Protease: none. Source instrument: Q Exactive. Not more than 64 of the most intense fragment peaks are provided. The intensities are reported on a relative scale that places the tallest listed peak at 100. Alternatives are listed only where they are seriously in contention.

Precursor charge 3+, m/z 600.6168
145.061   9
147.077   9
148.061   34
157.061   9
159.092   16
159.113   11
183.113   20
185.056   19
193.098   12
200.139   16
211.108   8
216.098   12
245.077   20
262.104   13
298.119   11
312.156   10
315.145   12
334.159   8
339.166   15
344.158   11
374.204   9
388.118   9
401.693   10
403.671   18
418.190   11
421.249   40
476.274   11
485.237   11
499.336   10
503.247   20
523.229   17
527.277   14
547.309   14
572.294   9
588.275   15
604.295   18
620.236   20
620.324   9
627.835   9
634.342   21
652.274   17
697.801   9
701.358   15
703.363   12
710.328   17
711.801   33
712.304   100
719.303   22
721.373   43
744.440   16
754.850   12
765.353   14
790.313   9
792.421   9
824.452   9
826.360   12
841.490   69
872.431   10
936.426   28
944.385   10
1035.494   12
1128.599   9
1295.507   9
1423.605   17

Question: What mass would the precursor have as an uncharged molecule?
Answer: By the relation M = (m/z − 1.00728) × 3, M is 1798.829 Da.

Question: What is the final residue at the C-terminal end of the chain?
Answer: That is valine (V).

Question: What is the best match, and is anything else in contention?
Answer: {"SGAQEM(ox)VSSSVSSAKETV": 0.99}

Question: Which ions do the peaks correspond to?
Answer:
b(2) 145.06
b(3) 216.10
b(4) 344.16
y(4) 476.27
y(5) 547.31
b(6) 620.24
y(6) 634.34
y(7)-H2O 703.36
b(7) 719.30
y(7) 721.37

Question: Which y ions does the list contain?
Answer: y4, y5, y6 and y7.

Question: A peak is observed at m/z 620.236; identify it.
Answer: Ion: b(6). m/z: 620.236. Corresponds to the first 6 residues (SGAQEM), charge 1+.

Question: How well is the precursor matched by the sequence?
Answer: The calculated m/z comes out at 600.6158, for an error of +1.7 ppm.

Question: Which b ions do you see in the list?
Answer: b2, b3, b4, b6 and b7.